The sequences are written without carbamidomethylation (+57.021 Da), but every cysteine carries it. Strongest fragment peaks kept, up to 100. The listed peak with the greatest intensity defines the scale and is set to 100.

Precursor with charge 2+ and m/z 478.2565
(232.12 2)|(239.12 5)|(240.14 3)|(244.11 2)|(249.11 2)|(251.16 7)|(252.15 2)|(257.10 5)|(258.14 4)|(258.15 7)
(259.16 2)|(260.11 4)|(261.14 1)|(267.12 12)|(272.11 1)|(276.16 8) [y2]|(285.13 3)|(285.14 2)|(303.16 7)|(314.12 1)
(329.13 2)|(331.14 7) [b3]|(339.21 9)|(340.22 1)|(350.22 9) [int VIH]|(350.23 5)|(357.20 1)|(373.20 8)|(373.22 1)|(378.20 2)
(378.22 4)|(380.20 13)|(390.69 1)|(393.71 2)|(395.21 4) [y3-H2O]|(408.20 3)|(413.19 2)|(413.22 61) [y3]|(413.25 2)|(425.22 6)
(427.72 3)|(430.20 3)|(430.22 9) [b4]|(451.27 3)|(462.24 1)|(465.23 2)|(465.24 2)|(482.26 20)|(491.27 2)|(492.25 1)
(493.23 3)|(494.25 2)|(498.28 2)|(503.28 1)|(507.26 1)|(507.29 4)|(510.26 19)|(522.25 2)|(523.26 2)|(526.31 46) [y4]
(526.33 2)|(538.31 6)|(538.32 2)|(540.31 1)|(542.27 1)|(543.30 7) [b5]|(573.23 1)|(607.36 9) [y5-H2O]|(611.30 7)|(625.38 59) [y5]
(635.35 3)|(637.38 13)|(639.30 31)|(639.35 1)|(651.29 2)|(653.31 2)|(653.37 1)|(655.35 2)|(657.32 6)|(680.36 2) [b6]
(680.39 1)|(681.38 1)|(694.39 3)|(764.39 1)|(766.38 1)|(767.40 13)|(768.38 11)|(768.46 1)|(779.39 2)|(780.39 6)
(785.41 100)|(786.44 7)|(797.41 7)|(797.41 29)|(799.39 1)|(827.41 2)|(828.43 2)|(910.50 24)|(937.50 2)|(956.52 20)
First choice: CGLVIHTR (confidence 0.75)

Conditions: Organism of origin: Arabidopsis thaliana. Conditions of this sample: material: seedlings; time: 10 days; extract: anti-GFP immunoprecipitation. Digestion was done with trypsin. Precursors were fragmented using CID; instrument: timsTOF Pro.